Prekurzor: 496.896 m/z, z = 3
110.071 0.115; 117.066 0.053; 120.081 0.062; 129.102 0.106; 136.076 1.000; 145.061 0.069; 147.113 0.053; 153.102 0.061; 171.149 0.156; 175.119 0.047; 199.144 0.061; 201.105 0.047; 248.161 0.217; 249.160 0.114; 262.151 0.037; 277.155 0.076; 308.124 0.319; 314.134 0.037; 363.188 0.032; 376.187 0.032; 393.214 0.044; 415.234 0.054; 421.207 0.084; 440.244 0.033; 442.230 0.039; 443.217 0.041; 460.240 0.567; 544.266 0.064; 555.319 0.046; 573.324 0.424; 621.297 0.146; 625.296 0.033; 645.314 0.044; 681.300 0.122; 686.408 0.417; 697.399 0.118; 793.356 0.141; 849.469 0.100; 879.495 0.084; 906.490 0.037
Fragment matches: {"y1 +R": 175.119, "y3 +MH": 443.217, "y4 +T": 544.266, "y5 +T": 645.314, "b5": 681.300, "immonium H": 110.071, "immonium F": 120.081, "immonium Y": 136.076}
Top hit: RFDFDYTTMHR, very strong, 99%
Mods: none
Elemental formula: C66H93N19O19S
Bonds covered: 5 of 10
Precursor neutral mass: 1487.666 Da
Order taken from the database: R1-D5, M9-H10

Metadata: Origin (species): Rattus norvegicus. Recorded for this sample: strain: BXH6 recombinant inbred; material: liver; genotype: wild type. Protein digestion was performed with trypsin. Which instrument and fragmentation? Orbitrap Exploris 480 and HCD.